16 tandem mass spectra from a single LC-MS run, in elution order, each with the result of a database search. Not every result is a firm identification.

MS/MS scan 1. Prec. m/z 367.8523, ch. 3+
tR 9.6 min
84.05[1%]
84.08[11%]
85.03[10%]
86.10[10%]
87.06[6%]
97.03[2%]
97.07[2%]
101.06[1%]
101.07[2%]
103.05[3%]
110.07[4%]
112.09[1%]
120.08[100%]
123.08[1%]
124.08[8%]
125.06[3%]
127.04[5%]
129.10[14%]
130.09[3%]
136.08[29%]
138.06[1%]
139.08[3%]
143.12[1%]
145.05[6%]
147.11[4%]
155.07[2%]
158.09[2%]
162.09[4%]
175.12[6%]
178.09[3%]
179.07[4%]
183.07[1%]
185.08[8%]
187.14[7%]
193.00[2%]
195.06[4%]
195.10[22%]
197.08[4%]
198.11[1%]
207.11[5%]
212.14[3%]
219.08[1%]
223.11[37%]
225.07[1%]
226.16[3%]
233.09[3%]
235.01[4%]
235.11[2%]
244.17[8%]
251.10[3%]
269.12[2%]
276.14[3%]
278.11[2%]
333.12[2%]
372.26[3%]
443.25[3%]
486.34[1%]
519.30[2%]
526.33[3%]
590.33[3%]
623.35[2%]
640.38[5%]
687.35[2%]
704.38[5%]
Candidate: FSYNAM(+15.99)KPK - very high
Formula: C50H76N12O14S; Backbone bonds with an ion: 7 of 8; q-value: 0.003; Taxon: Nitrospira moscoviensis; Peptide ends: one end was not made by the enzyme
Explained peaks:
84.08	immonium K-NH3
87.06	immonium N
120.08	immonium F
129.10	y1-H2O
130.09	y1-NH3
136.08	immonium Y
147.11	y1
207.11	a2
219.08	internal-AM(+15.99)
223.11	internal-SY-CO
226.16	y2-H2O
233.09	internal-SY-H2O
235.11	b2
244.17	y2
251.10	internal-SY
276.14	internal-M(+15.99)K
278.11	internal-YN
333.12	internal-NAM(+15.99)
372.26	y3
519.30	y4
526.33	y5-CH4SO
590.33	y5
640.38	y6-CH4SO
687.35	y6-NH3
704.38	y6

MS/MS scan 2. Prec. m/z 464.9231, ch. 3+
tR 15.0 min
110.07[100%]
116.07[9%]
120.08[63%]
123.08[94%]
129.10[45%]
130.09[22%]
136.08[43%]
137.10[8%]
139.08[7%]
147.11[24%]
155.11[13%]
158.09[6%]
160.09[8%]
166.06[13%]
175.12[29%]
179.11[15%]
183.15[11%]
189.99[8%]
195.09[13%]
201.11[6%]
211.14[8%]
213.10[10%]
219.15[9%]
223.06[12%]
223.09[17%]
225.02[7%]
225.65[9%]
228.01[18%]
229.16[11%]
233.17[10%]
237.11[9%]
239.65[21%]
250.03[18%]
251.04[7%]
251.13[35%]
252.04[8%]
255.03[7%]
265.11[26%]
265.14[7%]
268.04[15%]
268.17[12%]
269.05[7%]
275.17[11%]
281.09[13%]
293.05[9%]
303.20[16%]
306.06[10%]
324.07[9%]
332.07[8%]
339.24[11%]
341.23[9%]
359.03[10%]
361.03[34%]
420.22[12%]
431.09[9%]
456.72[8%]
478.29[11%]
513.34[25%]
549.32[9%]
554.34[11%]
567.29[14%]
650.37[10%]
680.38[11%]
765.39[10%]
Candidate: RIAHAYLFSGTR at M+1 - very high
Formula: C63H98N20O16; Backbone bonds with an ion: 7 of 11; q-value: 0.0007; Taxon: Nitrospira moscoviensis
Explained peaks:
110.07	immonium H
120.08	immonium F
136.08	immonium Y
158.09	y1-NH3
175.12	y1
239.65	b4^2+
275.17	b5^2+
341.23	b3
420.22	y4
478.29	b4
549.32	b5
567.29	y5
680.38	y6

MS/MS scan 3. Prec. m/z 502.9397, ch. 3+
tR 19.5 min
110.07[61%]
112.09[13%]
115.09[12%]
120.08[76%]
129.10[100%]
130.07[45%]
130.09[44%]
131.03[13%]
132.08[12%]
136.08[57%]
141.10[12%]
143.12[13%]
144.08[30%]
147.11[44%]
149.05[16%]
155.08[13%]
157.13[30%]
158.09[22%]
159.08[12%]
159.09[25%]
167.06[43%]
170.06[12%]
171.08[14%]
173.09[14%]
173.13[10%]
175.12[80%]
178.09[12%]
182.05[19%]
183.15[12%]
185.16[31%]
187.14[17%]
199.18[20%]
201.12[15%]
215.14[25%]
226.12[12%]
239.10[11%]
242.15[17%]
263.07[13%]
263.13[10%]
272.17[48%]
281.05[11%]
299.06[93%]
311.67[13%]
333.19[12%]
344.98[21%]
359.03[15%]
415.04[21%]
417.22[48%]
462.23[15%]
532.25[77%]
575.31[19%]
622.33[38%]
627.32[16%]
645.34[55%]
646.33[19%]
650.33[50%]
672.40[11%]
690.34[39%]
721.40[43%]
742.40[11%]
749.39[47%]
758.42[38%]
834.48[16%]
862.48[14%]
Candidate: RPED(-18.01)GIVLIDQNR - moderate; RPE(-18.01)DGIVLIDQNR - very low
Explained peaks (best match):
112.09	immonium R-NH3
158.09	y1-NH3
175.12	y1
417.22	y3
532.25	y4
622.33	a6
627.32	y11^2+
645.34	y5
650.33	b6
721.40	a7
749.39	b7
758.42	y6
834.48	a8
862.48	b8

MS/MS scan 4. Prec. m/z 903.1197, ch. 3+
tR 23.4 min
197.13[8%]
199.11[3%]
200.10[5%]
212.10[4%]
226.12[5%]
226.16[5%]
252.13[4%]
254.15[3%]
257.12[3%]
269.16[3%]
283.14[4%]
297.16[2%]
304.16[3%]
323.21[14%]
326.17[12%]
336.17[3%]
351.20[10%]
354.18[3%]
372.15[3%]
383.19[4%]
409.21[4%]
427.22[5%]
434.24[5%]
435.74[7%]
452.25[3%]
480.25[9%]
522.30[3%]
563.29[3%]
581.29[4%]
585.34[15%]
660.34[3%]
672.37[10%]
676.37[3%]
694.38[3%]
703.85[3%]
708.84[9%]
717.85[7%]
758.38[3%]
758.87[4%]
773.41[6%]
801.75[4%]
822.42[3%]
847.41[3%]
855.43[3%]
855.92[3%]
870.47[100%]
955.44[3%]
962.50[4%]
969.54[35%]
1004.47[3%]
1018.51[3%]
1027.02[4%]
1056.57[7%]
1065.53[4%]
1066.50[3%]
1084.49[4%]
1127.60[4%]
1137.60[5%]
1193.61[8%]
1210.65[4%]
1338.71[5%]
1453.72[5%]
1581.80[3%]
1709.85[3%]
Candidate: AGAPGPVETIQQD(+57.02)QMASVPTSPAIER - very low; AGAPGPVETIQQDQM(+57.02)ASVPTSPAIER - very low; AGAPGPVE(+57.02)TIQQDQMASVPTSPAIER - very low
Explained peaks (best match):
197.13	internal-PV
199.11	internal-PT
200.10	b3
226.12	internal-GAP
252.13	internal-PGP
254.15	internal-GPV
257.12	internal-QQ
269.16	a4
283.14	internal-GAPG
297.16	b4
304.16	y2
326.17	internal-PVE
336.17	b5-H2O
351.20	internal-PGPV
354.18	b5
383.19	internal-GPVE
427.22	y8-NH3^2+
435.74	y8^2+
480.25	internal-PGPVE
581.29	internal-PGPVET
585.34	y5
672.37	y6
773.41	y7
870.47	y8
969.54	y9
1056.57	y10
1127.60	y11

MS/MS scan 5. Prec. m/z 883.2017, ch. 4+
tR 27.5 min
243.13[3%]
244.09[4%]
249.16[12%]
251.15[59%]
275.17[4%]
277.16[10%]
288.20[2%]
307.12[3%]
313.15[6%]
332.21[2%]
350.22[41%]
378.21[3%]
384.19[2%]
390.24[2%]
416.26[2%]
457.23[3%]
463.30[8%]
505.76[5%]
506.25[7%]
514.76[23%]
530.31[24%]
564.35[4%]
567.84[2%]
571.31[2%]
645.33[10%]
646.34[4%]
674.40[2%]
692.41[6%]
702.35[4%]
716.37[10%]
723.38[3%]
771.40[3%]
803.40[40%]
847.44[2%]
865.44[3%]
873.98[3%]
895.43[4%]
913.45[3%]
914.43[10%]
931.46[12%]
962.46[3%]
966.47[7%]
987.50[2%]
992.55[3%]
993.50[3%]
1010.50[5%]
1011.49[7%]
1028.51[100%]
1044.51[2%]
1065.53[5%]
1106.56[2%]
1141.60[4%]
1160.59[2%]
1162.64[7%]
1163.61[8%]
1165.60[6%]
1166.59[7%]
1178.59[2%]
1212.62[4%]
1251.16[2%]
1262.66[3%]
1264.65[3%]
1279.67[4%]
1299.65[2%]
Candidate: LHVLTQGKDGIFM(+15.99)SWKDQQSALPQSADNQLR at M+2 - high
Formula: C153H243N45O49S; Backbone bonds with an ion: 17 of 30; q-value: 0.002; Taxon: Nitrospira moscoviensis
Explained peaks:
244.09	internal-DQ
251.15	b2
288.20	y2
313.15	internal-PQS
332.21	b3-H2O
350.22	b3
416.26	y3
457.23	y8-H2O^2+
463.30	b4
505.76	y9-H2O^2+
506.25	y9-NH3^2+
514.76	y9^2+
530.31	y4
564.35	b5
571.31	y10^2+
645.33	y5
674.40	b6-H2O
692.41	b6
716.37	y6
803.40	y7
865.44	b15^2+
913.45	y8-H2O
914.43	y8-NH3
931.46	y8
992.55	b9
1010.50	y9-H2O
1011.49	y9-NH3
1028.51	y9
1141.60	y10
1212.62	y11

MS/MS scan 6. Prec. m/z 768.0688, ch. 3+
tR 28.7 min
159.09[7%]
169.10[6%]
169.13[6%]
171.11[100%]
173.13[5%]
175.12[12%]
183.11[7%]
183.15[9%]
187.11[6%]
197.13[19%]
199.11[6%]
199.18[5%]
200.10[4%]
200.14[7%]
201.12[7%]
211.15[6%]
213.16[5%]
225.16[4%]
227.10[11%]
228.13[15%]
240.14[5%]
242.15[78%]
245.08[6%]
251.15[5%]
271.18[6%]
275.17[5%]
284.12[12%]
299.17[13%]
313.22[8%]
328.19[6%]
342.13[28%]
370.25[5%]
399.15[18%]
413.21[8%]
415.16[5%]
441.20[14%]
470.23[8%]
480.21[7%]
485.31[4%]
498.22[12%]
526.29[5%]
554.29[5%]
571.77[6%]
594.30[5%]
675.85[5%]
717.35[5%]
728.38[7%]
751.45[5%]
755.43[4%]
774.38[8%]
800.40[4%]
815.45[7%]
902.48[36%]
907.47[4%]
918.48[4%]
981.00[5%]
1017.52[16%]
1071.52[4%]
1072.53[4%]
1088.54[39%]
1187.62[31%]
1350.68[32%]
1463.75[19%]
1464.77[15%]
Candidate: GLAVGPEDVLYVADSGNNRVQK at M+1 - very high
Formula: C99H161N29O34; Backbone bonds with an ion: 11 of 21; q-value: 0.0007; Taxon: Nitrospira moscoviensis
Explained peaks:
171.11	b2
199.11	internal-PE-CO
200.14	internal-VQ-CO
213.16	internal-VL
227.10	internal-PE
228.13	internal-VQ
242.15	b3
245.08	internal-ED
275.17	y2
284.12	internal-GPE
328.19	internal-DVL
342.13	internal-PED
399.15	internal-GPED
441.20	internal-PEDV
554.29	internal-PEDVL
594.30	y11^2+
675.85	y12^2+
815.45	y7
902.48	y8
981.00	y18^2+
1017.52	y9
1071.52	y10-NH3
1072.53	y10-NH3 13C
1088.54	y10
1187.62	y11
1350.68	y12
1463.75	y13

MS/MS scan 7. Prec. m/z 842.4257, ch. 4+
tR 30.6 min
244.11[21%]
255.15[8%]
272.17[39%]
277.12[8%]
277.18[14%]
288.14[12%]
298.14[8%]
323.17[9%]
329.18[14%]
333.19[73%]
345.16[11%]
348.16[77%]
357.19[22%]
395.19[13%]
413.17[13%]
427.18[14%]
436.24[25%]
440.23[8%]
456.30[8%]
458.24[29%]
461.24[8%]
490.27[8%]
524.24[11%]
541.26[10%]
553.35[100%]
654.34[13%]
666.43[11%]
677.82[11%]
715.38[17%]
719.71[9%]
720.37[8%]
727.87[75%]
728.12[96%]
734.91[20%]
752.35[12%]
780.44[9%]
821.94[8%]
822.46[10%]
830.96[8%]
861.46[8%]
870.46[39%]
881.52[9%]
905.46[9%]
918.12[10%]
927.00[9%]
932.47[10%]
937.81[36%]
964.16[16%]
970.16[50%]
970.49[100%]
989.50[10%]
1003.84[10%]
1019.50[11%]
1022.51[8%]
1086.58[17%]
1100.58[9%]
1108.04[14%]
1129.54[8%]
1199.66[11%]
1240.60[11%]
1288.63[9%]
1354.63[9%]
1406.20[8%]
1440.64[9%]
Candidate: LGWTPPAEEVEISSSQADNLRVDRPLGDTGR at M+1 - high
Formula: C143H229N43O51; Backbone bonds with an ion: 10 of 30; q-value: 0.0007; Taxon: Nitrospira moscoviensis
Explained peaks:
298.14	internal-PAE
333.19	y3
345.16	internal-GWT
357.19	b3
395.19	internal-PPAE
427.18	internal-PAEE
436.24	y8^2+
440.23	b4-H2O
458.24	b4
490.27	y13^3+
524.24	internal-PPAEE
541.26	internal-PLGDTG
715.38	y7
719.71	y20^3+
734.91	y13^2+
905.46	y25^3+
937.81	y26^3+
970.16	y27^3+
970.49	y18-NH3^2+
1003.84	y28^3+
1022.51	y19^2+
1406.20	y26^2+

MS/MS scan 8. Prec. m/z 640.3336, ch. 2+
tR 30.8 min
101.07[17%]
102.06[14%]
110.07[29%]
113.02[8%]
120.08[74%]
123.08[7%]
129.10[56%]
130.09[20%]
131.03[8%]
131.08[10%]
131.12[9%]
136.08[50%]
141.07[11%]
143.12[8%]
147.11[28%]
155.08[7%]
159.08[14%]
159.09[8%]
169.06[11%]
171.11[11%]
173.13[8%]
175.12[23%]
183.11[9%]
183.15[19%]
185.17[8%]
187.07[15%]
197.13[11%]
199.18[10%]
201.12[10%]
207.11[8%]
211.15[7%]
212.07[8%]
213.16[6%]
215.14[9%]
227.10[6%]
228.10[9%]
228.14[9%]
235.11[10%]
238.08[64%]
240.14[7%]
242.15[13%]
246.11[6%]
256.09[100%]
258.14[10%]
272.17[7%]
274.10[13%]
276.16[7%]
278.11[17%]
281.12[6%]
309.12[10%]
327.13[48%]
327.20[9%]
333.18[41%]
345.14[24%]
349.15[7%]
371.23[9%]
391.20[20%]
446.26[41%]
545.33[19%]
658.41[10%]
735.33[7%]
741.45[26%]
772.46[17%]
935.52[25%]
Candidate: (+27.99)-GTSAYNLVLGEK - high
Formula: C56H90N14O20; Backbone bonds with an ion: 10 of 11; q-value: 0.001; Taxon: Nitrospira moscoviensis
Explained peaks:
102.06	immonium E
129.10	y1-H2O
130.09	y1-NH3
136.08	immonium Y
143.12	internal-LG-CO
147.11	y1
159.08	a2
169.06	b2-H2O
171.11	internal-LG
185.17	internal-LV-CO
187.07	b2
207.11	internal-AY-CO
213.16	internal-LV
228.14	internal-NL
235.11	internal-AY
246.11	a3
256.09	b3-H2O
258.14	y2-H2O
274.10	b3
276.16	y2
278.11	internal-YN
327.13	b4-H2O
327.20	internal-NLV
333.18	y3
345.14	b4
349.15	internal-AYN
391.20	internal-YNL
446.26	y4
545.33	y5
658.41	y6
735.33	b7
772.46	y7
935.52	y8

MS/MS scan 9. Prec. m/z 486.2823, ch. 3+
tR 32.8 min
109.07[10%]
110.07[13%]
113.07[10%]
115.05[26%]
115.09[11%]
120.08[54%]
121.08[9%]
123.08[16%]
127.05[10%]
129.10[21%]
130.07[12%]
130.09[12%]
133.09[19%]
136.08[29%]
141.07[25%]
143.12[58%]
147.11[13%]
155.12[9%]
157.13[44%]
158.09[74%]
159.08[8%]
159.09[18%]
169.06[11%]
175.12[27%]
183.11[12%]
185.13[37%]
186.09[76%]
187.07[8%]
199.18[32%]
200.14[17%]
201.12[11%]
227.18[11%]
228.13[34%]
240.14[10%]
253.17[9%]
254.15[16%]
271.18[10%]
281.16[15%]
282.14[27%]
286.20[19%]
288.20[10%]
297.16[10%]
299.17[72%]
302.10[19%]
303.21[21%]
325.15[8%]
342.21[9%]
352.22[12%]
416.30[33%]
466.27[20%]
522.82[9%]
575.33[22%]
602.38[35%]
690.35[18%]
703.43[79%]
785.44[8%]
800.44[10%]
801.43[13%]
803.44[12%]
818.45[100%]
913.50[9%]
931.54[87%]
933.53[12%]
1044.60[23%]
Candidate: GGINALLDTWIRK - very high
Formula: C66H109N19O18; Backbone bonds with an ion: 10 of 12; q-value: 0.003; Peptide ends: one end was not made by the enzyme
Explained peaks:
115.05	b2
129.10	y1-H2O
130.09	y1-NH3
147.11	y1
159.09	immonium W
200.14	a3
228.13	b3
299.17	internal-INA
303.21	y2
325.15	b4-NH3
342.21	internal-LLD
352.22	y5^2+
416.30	y3
466.27	y7^2+
522.82	y8^2+
602.38	y4
703.43	y5
800.44	y6-H2O
801.43	y6-NH3
818.45	y6
931.54	y7
1044.60	y8

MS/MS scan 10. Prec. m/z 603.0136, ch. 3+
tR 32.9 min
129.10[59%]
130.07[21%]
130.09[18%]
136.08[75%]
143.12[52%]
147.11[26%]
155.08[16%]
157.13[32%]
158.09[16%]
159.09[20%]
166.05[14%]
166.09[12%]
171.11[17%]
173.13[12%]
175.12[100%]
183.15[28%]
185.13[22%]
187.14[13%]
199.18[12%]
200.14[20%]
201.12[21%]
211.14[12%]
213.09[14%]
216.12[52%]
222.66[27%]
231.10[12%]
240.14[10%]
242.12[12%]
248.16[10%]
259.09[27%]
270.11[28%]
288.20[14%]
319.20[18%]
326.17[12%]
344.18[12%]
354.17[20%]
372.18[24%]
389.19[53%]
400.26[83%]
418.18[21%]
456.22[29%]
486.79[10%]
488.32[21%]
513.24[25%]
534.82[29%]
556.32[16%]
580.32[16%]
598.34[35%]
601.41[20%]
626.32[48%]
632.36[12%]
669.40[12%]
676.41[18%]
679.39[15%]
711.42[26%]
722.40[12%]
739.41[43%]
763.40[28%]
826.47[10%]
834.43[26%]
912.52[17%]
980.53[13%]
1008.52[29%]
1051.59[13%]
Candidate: (+27.99)-GRVDGLLPGDLLELRR - moderate
Explained peaks:
158.09	y1-NH3
175.12	y1
222.66	y3^2+
242.12	b2
270.11	internal-PGD
400.26	y6^2+
456.22	b4
513.24	b5
534.82	y9^2+
556.32	y4-NH3
598.34	a6
626.32	b6
669.40	y5-NH3
676.41	y12^2+
711.42	a7
739.41	b7
1008.52	b10
1051.59	y9-NH3

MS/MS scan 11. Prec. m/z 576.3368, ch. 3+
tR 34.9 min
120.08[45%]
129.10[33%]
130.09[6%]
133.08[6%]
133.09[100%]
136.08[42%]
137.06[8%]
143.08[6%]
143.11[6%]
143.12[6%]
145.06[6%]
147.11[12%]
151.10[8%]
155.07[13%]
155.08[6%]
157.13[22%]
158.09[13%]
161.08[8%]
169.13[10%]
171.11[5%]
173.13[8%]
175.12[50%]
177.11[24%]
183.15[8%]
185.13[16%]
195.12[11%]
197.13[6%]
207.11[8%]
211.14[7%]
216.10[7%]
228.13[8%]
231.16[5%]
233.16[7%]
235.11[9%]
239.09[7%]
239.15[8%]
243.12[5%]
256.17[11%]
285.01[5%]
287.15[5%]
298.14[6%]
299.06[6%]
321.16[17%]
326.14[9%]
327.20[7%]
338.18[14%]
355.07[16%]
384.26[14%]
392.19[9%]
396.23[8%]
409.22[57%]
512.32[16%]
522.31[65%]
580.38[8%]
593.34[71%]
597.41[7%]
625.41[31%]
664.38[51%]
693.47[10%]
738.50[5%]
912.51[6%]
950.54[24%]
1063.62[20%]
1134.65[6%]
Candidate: KGVVQILD(-18.01)DLAALAYR - low; KGVVQILDD(-18.01)LAALAYR - low
Taxon: Nitrospira moscoviensis
Explained peaks (best match):
136.08	immonium Y
143.08	internal-AA
157.13	internal-LA-CO
158.09	y1-NH3
161.08	y2-NH3^2+
175.12	y1
185.13	internal-LA
207.11	internal-AY-CO
228.13	internal-VQ
235.11	internal-AY
256.17	internal-GVV
321.16	y2-NH3
326.14	internal-LD(-18.01)D
327.20	internal-VVQ
338.18	y2
384.26	b4
392.19	y3-NH3
409.22	y3
512.32	b5
522.31	y4
593.34	y5
597.41	a6
625.41	b6
664.38	y6
738.50	b7
950.54	b9
1063.62	b10
1134.65	b11

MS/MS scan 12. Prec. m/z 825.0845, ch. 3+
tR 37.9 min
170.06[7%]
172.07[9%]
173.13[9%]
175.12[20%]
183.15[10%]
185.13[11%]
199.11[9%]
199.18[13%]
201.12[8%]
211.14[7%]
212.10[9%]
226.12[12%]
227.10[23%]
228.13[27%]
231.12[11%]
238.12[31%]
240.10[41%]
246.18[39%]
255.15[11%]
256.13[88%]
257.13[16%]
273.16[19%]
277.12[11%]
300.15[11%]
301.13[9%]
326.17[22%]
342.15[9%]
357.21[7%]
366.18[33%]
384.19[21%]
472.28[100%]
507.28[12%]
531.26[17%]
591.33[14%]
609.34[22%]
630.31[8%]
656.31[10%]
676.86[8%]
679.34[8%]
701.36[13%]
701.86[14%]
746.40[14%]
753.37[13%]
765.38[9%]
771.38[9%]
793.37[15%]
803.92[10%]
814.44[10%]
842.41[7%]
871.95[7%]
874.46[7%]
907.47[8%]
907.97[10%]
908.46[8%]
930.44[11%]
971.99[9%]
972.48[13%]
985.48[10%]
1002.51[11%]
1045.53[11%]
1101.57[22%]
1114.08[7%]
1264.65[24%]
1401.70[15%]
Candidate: (+27.99)-VQQFEADLLHYVQQHHPEVK - high
Formula: C112H165N31O33; Backbone bonds with an ion: 15 of 19; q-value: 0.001; Taxon: Nitrospira moscoviensis
Explained peaks:
199.11	internal-PE-CO
227.10	internal-PE
228.13	a2
238.12	b2-H2O
246.18	y2
256.13	b2
277.12	internal-FE
300.15	internal-ADL
301.13	internal-HY
326.17	internal-PEV
357.21	y3-H2O
366.18	b3-H2O
384.19	b3
472.28	y4
531.26	b4
591.33	y5-H2O
609.34	y5
701.36	y11^2+
701.86	y11^2+ 13C
746.40	y6
814.44	y13^2+
871.95	y14^2+
874.46	y7
907.47	y15^2+
907.97	y15^2+ 13C
971.99	y16^2+
985.48	y8-NH3
1002.51	y8
1045.53	y17^2+
1101.57	y9
1264.65	y10
1401.70	y11

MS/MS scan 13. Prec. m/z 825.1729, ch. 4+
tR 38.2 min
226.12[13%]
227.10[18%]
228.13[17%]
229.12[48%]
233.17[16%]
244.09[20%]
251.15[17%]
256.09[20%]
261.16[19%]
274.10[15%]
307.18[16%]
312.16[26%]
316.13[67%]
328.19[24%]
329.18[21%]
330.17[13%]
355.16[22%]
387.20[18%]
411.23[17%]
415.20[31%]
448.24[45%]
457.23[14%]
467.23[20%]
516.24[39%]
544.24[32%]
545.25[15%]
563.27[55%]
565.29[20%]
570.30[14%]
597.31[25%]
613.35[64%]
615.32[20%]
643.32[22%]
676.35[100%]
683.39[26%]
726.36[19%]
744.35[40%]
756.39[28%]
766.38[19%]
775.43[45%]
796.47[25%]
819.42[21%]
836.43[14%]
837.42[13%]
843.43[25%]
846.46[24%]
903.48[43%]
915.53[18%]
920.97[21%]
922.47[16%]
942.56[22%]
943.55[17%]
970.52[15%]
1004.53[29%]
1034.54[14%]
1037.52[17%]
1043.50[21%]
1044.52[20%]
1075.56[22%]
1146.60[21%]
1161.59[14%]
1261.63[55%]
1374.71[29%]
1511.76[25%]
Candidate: TVWEVEVLGTDGAVTEVHIDAATGAVIDTEAK at M+1 - very high
Formula: C144H230N36O52; Backbone bonds with an ion: 20 of 31; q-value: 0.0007; Taxon: Nitrospira moscoviensis
Explained peaks:
228.13	internal-GAV
229.12	internal-EV
244.09	internal-DGA
251.15	internal-HI
256.09	internal-GTD-H2O
274.10	internal-GTD
316.13	internal-WE
328.19	internal-VEV
329.18	y3-H2O
330.17	y3-NH3
387.20	b3
415.20	internal-VWE
448.24	y4
457.23	internal-EVEV
467.23	internal-TEVH
516.24	b4
544.24	internal-WEVE
545.25	y5-H2O
563.27	y5
565.29	y12-NH3^2+
597.31	b5-H2O
615.32	b5
676.35	y6
726.36	b6-H2O
744.35	b6
756.39	y15^2+
775.43	y7
843.43	b7
846.46	y8
903.48	y9
920.97	y18^2+
970.52	y19^2+
1004.53	y10
1034.54	y21^2+
1075.56	y11
1146.60	y12
1261.63	y13
1374.71	y14
1511.76	y15

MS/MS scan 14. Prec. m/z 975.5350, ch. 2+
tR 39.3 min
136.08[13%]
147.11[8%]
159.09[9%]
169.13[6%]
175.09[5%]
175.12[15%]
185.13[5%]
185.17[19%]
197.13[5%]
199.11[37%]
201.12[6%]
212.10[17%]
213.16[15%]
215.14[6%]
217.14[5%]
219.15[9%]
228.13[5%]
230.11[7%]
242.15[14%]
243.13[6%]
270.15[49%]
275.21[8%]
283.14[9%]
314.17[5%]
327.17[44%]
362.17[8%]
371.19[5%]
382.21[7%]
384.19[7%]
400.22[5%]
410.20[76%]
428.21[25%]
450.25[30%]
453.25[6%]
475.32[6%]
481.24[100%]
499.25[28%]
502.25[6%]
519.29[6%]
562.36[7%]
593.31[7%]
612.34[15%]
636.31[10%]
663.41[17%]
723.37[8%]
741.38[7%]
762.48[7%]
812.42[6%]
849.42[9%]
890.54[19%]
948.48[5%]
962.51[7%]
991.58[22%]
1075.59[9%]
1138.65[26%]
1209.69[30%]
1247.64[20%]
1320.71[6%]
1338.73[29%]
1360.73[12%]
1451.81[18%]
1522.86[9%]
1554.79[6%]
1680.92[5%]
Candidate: (+27.99)-VAAGTALEAFTGAVTSSLKK - high
Formula: C86H144N22O29; Backbone bonds with an ion: 16 of 19; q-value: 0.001; Taxon: Nitrospira moscoviensis
Explained peaks:
147.11	y1
185.13	internal-AL
199.11	b2
201.12	internal-VT
212.10	internal-AGT-H2O
215.14	internal-LE-CO
228.13	internal-GAV
230.11	internal-AGT
242.15	a3
243.13	internal-LE
270.15	b3
275.21	y2
314.17	internal-ALE
327.17	b4
400.22	a5
410.20	b5-H2O
428.21	b5
475.32	y4
481.24	b6-H2O
499.25	b6
562.36	y5
612.34	b7
663.41	y6
723.37	b8-H2O
741.38	b8
762.48	y7
812.42	b9
890.54	y9
991.58	y10
1138.65	y11
1209.69	y12
1320.71	y13-H2O
1338.73	y13
1451.81	y14
1522.86	y15
1680.92	y17

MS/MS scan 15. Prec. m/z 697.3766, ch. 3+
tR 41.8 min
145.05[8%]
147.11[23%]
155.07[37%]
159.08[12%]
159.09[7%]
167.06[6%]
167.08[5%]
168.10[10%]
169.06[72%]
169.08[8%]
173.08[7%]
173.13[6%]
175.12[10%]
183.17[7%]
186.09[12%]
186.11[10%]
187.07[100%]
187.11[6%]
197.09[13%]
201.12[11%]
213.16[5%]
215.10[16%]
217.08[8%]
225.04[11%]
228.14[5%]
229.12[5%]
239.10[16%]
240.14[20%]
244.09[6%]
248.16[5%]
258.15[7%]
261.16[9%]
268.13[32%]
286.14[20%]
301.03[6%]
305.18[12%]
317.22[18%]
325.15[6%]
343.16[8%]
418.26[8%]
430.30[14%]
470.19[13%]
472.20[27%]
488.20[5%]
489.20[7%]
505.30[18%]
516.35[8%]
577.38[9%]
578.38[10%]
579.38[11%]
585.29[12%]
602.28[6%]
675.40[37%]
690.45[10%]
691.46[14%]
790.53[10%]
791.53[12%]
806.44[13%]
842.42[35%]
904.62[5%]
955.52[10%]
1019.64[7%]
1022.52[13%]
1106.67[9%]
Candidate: (+27.99)-SLNEIKEILSEMGLSLGTK - high
Formula: C90H156N22O32S; Backbone bonds with an ion: 14 of 18; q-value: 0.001; Taxon: Nitrospira moscoviensis
Explained peaks:
147.11	y1
201.12	a2
229.12	b2
240.14	internal-GLS-H2O
248.16	y2
258.15	internal-GLS
305.18	y3
325.15	b3-H2O
343.16	b3
418.26	y4
472.20	b4
505.30	y5
585.29	b5
675.40	y7
806.44	y8
842.42	b7
955.52	b8
1022.52	y10

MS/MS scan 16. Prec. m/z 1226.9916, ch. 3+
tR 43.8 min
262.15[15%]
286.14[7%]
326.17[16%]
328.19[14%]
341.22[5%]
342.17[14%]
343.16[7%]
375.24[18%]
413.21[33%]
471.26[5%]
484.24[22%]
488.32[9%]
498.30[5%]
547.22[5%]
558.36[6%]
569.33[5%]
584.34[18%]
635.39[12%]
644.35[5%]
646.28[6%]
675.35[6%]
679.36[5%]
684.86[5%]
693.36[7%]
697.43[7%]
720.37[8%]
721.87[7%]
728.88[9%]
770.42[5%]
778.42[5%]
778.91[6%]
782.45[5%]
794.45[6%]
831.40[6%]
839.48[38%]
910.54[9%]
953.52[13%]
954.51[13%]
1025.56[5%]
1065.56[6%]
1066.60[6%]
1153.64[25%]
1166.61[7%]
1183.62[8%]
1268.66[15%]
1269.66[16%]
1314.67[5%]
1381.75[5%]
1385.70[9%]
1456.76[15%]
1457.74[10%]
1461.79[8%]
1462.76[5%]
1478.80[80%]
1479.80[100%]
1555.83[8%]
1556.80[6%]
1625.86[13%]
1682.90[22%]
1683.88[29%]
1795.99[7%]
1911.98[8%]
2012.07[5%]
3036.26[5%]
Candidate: KDNLILNVDGTMAAVLVDLGFPIDSLNGFFILSR at M+1 - very high
Formula: C168H269N41O49S; Backbone bonds with an ion: 25 of 33; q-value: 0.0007; Taxon: Nitrospira moscoviensis
Explained peaks:
262.15	y2
286.14	internal-DLG
326.17	internal-PID
328.19	internal-LVD
341.22	internal-NLI
343.16	internal-DNL
375.24	y3
413.21	internal-PIDS
471.26	b4
488.32	y4
584.34	b5
635.39	y5
693.36	b13^2+
697.43	b6
720.37	b14-NH3^2+
728.88	b14^2+
778.42	b15^2+
778.91	b15^2+ 13C
782.45	y6
794.45	b7-NH3
839.48	y7
910.54	b8
953.52	y8
1025.56	b9
1065.56	b10-NH3
1066.60	y9
1153.64	y10
1166.61	b11-NH3
1183.62	b11
1268.66	y11
1269.66	y11 13C
1314.67	b12
1381.75	y12
1385.70	b13
1456.76	b14
1461.79	y13-NH3
1478.80	y13
1479.80	y13 13C
1555.83	b15
1625.86	y14
1682.90	y15
1795.99	y16

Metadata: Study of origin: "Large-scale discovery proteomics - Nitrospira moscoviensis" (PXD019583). The sample derives from Nitrospira moscoviensis. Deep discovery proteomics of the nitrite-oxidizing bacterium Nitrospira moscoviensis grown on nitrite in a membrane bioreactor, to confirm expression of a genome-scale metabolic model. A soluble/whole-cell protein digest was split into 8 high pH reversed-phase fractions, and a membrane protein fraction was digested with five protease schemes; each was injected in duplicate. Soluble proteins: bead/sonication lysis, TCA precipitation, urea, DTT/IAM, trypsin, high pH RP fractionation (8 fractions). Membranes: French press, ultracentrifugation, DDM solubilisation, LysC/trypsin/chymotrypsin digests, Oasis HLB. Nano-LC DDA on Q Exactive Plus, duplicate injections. Sample conditions: strain: M-1; genome: NZ_CP011801.1; material: cells; medium: NOB mineral salts medium with nitrite; setting: membrane bioreactor, steady state; extract: membrane protein fraction (DDM solubilised). Enzyme: trypsin.